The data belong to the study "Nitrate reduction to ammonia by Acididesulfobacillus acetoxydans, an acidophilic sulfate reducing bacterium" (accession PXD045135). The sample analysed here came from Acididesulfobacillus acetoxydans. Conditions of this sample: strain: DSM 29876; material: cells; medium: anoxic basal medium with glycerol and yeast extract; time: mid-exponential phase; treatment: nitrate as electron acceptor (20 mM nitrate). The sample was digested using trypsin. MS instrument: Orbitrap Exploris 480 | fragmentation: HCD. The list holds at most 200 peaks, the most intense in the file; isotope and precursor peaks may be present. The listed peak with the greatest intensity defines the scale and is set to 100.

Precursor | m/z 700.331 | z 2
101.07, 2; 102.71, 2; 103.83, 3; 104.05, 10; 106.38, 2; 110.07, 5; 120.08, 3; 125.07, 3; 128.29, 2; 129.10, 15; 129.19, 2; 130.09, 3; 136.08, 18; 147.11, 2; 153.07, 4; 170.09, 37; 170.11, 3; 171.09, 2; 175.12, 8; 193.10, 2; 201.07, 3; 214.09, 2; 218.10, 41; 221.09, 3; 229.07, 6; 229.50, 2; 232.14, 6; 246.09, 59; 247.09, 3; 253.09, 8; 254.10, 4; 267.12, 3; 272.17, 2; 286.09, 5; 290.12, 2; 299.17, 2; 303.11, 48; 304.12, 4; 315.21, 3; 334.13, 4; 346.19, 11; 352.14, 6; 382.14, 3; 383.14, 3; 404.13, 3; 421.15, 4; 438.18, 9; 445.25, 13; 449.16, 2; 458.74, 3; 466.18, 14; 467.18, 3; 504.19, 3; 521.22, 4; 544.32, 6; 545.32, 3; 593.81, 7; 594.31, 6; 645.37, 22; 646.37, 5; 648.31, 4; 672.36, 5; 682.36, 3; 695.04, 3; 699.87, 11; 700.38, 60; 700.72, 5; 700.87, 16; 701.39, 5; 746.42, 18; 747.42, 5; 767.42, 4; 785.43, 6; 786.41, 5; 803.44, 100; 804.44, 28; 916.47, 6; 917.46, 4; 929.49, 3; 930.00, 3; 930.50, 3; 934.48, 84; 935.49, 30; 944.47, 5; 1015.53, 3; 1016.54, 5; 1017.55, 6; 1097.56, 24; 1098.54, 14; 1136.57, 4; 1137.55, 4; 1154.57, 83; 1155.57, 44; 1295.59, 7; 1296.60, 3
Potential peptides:
#1 NMGYMGTTVVNGR, secure, 99%
PTMs: none | Molecular formula: C57H94N18O19S2 | Share of listed intensity explained: 70% | Bonds covered: 11 of 12 | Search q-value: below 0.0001 | Protein's organism: Acididesulfobacillus acetoxydans | Residues whose order the peaks leave open: N1-M2
Ions assigned: 175.12 y1, 232.14 y2, 346.19 y3, 445.25 y4, 544.32 y5, 645.37 y6, 746.42 y7, 803.44 y8, 934.48 y9, 1097.56 y10, 1154.57 y11, 246.09 b2, 303.11 b3, 466.18 b4, 785.43 y8-H2O, 786.41 y8-NH3, 916.47 y9-H2O, 917.46 y9-NH3, 458.74 y9-H2O++, 1136.57 y11-H2O, 1137.55 y11-NH3, 229.07 b2-NH3, 286.09 b3-NH3, 449.16 b4-NH3, 218.10 a2, 438.18 a4, 221.09 internal-GY, 290.12 internal-MGT, 352.14 internal-MGY, 104.05 M immonium, 136.08 Y immonium, 247.09 b2 13C, 304.12 b3 13C, 467.18 b4 13C, 646.37 y6 13C, 747.42 y7 13C, 804.44 y8 13C, 935.49 y9 13C, 1155.57 y11 13C